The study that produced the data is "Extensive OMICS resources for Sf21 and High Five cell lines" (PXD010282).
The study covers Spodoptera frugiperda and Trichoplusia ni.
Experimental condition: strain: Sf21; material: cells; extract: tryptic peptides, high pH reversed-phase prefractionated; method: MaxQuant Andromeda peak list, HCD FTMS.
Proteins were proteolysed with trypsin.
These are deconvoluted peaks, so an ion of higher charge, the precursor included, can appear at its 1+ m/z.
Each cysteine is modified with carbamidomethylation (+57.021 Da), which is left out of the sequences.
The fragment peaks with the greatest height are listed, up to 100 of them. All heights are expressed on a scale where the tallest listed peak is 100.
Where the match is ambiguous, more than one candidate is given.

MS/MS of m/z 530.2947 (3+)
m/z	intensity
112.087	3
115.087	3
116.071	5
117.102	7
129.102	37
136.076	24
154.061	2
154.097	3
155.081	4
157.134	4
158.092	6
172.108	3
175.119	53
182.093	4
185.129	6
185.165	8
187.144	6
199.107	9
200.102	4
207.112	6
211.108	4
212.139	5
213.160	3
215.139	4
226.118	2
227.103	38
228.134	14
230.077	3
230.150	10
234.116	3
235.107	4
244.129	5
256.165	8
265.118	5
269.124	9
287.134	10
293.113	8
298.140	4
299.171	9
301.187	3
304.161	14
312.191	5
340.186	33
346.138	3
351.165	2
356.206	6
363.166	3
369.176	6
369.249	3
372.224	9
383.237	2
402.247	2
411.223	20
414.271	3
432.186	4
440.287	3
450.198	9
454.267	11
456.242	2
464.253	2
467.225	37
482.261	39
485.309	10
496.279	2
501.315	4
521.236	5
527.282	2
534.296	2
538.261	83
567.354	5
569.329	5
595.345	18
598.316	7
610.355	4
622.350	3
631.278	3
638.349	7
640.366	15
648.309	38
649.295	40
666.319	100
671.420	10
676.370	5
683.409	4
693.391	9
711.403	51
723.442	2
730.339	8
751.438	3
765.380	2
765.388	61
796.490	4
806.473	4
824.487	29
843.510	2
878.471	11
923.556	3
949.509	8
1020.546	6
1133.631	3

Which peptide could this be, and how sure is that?
TKPEIAAIVQAYER
Est. probability: 0.98
Not ruled out: nothing close

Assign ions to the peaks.
175.119 = y1; 304.161 = y2; 467.225 = y3; 234.116 = y3^2; 538.261 = y4; 666.319 = y5; 765.388 = y6; 878.471 = y7; 949.509 = y8; 1020.546 = y9; 1133.631 = y10; 230.150 = b2; 456.242 = b4; 569.329 = b5; 640.366 = b6; 711.403 = b7; 356.206 = b7^2; 824.487 = b8; 923.556 = b9; 158.092 = y1-NH3; 287.134 = y2-NH3; 450.198 = y3-NH3; 521.236 = y4-NH3; 648.309 = y5-H2O; 649.295 = y5-NH3; 212.139 = b2-H2O; 622.350 = b6-H2O; 693.391 = b7-H2O; 806.473 = b8-H2O; 683.409 = a7; 796.490 = a8; 157.134 = internal-IA-CO; 172.108 = internal-QA-CO; 185.129 = internal-IA; 185.165 = internal-IV-CO; 199.107 = internal-PE-CO; 200.102 = internal-QA; 207.112 = internal-AY-CO; 213.160 = internal-IV; 227.103 = internal-PE; 228.134 = internal-VQ; 235.107 = internal-AY; 256.165 = internal-IAA; 265.118 = internal-YE-CO; 293.113 = internal-YE; 299.171 = internal-VQA; 340.186 = internal-PEI; 363.166 = internal-QAY; 369.249 = internal-IAAI; 411.223 = internal-PEIA; 482.261 = internal-PEIAA; 595.345 = internal-PEIAAI; 112.087 = immonium R-NH3; 136.076 = immonium Y